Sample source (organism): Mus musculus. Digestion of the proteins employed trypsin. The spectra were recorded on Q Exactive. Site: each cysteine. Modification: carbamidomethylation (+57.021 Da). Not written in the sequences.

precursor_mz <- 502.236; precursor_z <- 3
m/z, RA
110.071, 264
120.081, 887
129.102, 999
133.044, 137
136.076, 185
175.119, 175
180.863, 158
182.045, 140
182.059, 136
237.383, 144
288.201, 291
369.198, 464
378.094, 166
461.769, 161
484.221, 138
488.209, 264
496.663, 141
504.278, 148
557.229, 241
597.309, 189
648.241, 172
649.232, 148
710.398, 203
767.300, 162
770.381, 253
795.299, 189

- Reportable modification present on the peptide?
  No modification to report.

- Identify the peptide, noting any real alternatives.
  {"RSEDCFILDHGR": "99%"}

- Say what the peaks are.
  immonium H 110.071
immonium F 120.081
immonium C(cam) 133.044
y1 175.119
y3 369.198
y4 484.221
b4 488.209
y5 597.309
b5 648.241
y6 710.398
b6 795.299

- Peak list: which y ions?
  y1, y3, y4, y5 and y6.

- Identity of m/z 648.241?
  m/z 648.241: b5, the first 5 residues (RSEDC), charge 1+.

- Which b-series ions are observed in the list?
  b4, b5 and b6.

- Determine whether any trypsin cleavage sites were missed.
  Count: 1. Location: after R1.